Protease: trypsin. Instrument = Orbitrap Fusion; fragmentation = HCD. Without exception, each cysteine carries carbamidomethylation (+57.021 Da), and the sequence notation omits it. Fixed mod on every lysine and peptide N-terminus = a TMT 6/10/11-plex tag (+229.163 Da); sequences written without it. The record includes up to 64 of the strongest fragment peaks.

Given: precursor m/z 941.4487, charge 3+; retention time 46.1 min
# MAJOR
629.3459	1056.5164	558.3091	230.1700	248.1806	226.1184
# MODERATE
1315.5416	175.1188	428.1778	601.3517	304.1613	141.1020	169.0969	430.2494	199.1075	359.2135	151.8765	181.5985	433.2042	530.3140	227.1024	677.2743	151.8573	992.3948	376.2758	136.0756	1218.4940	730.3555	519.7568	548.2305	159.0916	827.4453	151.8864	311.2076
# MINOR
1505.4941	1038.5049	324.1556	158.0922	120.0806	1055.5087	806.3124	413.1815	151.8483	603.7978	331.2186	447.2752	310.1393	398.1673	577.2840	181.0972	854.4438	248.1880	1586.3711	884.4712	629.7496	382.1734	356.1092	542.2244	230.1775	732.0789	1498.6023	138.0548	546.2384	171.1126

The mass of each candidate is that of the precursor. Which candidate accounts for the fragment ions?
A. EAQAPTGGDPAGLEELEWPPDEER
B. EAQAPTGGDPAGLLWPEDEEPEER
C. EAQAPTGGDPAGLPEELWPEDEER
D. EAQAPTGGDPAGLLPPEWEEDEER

Best fit: D

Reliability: 0.99
Marked peaks: 629.3459 b4, 1056.5164 b9, 558.3091 b3, 230.1700 intact tag, 226.1184 internal PAG, 1315.5416 y10, 175.1188 y1, 428.1778 internal PTGGD, 601.3517 a4, 304.1613 y2, 141.1020 internal AP-CO, 169.0969 internal AP, 430.2494 b2, 199.1075 internal PT, 359.2135 b1, 433.2042 y3, 530.3140 a3, 227.1024 internal PE, 677.2743 y5, 992.3948 y7, 1218.4940 y9, 548.2305 y4, 159.0916 immonium W, 827.4453 b6, 1038.5049 b9-H2O, 324.1556 internal PPE, 158.0922 y1-NH3, 806.3124 y6, 413.1815 internal PEW, 331.2186 a1, 181.0972 internal PT-H2O, 884.4712 b7, 542.2244 internal PEWE, 171.1126 internal GL